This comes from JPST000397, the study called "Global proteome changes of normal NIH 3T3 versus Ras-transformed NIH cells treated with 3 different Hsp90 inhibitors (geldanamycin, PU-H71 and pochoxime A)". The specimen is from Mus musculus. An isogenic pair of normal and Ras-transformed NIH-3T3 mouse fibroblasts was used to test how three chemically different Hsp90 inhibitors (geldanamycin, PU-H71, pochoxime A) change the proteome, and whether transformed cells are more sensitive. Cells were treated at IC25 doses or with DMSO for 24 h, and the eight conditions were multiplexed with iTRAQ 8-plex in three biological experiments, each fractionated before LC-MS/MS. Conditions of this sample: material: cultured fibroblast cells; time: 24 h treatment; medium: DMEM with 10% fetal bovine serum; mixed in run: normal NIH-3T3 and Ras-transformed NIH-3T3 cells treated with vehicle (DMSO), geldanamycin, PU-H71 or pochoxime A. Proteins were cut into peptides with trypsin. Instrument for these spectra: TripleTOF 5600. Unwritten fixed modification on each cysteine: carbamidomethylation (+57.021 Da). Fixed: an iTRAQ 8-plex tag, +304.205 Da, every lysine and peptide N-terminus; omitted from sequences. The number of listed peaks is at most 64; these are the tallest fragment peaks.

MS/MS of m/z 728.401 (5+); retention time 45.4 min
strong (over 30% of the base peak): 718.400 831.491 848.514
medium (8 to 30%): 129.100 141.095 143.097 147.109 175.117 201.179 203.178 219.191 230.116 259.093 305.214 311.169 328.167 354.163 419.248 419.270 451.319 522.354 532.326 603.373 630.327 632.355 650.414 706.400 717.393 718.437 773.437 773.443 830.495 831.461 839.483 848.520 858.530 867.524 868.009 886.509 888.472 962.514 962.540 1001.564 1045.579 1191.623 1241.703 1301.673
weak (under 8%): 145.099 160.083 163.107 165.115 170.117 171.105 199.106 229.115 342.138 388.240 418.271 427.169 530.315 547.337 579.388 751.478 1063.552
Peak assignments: internal-TQ at 230.116 | internal-EE at 259.093 | intact tag at 305.214 | b1 at 419.248 | y1 at 451.319 | y2 at 579.388 | b3 at 603.373 | y3 at 650.414 | b4 at 718.400 | internal-PENK at 773.443 | y5-H2O at 830.495 | b5 at 831.491 | y5 at 848.514 | y10-H2O^2 at 858.530 | y10^2 at 867.524 | b6 at 962.540 | b7-H2O at 1045.579 | b8 at 1191.623 | b10-H2O at 1301.673
Top hit: NIADLMTQAGVEELDPENKIPTAQK [90%]
PTMs: only the fixed ones
Theoretical neutral mass: 3636.9801 Da
Share of listed intensity explained: 48%
Cleavages seen: 11 of 24
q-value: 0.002
Protein: Heat shock factor-binding protein 1 (Hsbp1, Q9CQZ1)
Species: Mus musculus